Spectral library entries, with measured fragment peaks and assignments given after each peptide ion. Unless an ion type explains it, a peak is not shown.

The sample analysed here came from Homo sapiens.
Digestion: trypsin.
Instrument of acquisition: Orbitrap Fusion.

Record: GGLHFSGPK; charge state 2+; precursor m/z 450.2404
535.2911 1.000 "y5"
110.0714 0.919 "imm H"
336.6788 0.798 "y6²⁺"
129.1024 0.693 "y1-H2O"
672.3529 0.585 "y6"
120.0810 0.574 "imm F"
147.1132 0.419 "y1"
388.2213 0.397 "y4"
244.1665 0.275 "y2"
656.3229 0.204 "b7"
130.0869 0.198 "y1-NH3"
638.3092 0.193 "b7-H2O"
226.1558 0.170 "y2-H2O"
301.1891 0.147 "y3"
365.1936 0.131 "b4"
393.2247 0.129 "y7²⁺"
251.1516 0.121 "LH internal"
Est. probability: 0.99

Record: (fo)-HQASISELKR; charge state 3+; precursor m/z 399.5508
632.3769 1.000 "y5"
175.1190 0.808 "y1"
110.0713 0.655 "imm H"
416.3006 0.538 "y3"
434.1809 0.468 "b4-H2O"
294.1204 0.384 "b2"
365.1583 0.344 "b3"
452.1914 0.330 "b4"
545.3444 0.302 "y4"
303.2151 0.279 "y2"
166.0611 0.227 "b1"
266.1246 0.199 "a2"
424.1965 0.157 "a4"
614.3629 0.134 "y5-H2O"
189.0870 0.124 "SE-CO internal"
276.1102 0.120 "b2-H2O"
316.6906 0.109 "y5²⁺"
547.2654 0.109 "b5-H2O"
208.6529 0.096 "y3²⁺"
217.0819 0.091 "SE internal"
527.3324 0.087 "y4-H2O"
158.0926 0.078 "y1-NH3"
286.1878 0.073 "y2-NH3"
138.0665 0.072 "a1"
347.1468 0.067 "b3-H2O"
745.4639 0.063 "y6"
832.4973 0.063 "y7"
264.1707 0.062 "y4-H2O²⁺"
242.1871 0.059 "LK internal"
112.0873 0.048 "imm R-NH3"
Est. probability: 0.90

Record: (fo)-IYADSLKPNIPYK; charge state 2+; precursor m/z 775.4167
407.2336 1.000 "y3"
136.0766 0.697 "imm Y"
731.4172 0.665 "y6"
305.1528 0.641 "b2"
376.1898 0.359 "b3"
129.1030 0.308 "y1-H2O"
560.2410 0.307 "b5-H2O"
147.1140 0.302 "y1"
859.5123 0.260 "y7"
453.2884 0.213 "LKPN internal"
310.1797 0.189 "y2"
578.2496 0.187 "b5"
1175.6616 0.186 "y10+i"
491.2189 0.185 "b4"
233.1303 0.184 "PY-CO internal"
1174.6556 0.177 "y10"
325.1913 0.174 "PNI internal"
673.3286 0.153 "b6-H2O"
261.1264 0.141 "PY internal"
1144.6193 0.134 "b10+i"
130.0871 0.126 "y1-NH3"
350.1384 0.113 "YAD internal"
1030.5317 0.111 "b9"
1143.6219 0.094 "b10"
972.6077 0.092 "y8"
212.1047 0.080 "PN internal"
473.2101 0.078 "b4-H2O"
520.3188 0.070 "y4"
274.1057 0.069 "ADS internal"
704.8826 0.060 "y12²⁺"
389.2245 0.059 "y3-H2O"
256.0948 0.056 "ADS-H2O internal"
530.3205 0.053 "y9²⁺"
242.1869 0.052 "LK internal"
Est. probability: 0.90

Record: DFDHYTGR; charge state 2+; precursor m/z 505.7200
496.2555 1.000 "y4"
235.1090 0.745 "a2"
136.0759 0.712 "imm Y"
317.1605 0.653 "y5²⁺"
633.3173 0.589 "y5"
175.1195 0.510 "y1"
110.0714 0.493 "imm H"
748.3419 0.473 "y6"
333.1899 0.325 "y3"
374.6745 0.277 "y6²⁺"
120.0809 0.254 "imm F"
448.2085 0.196 "y7²⁺"
263.1037 0.157 "b2"
365.6696 0.133 "y6-H2O²⁺"
496.7213 0.106 "precursor-H2O²⁺"
515.1926 0.103 "b4"
232.1419 0.077 "y2"
Est. probability: 0.99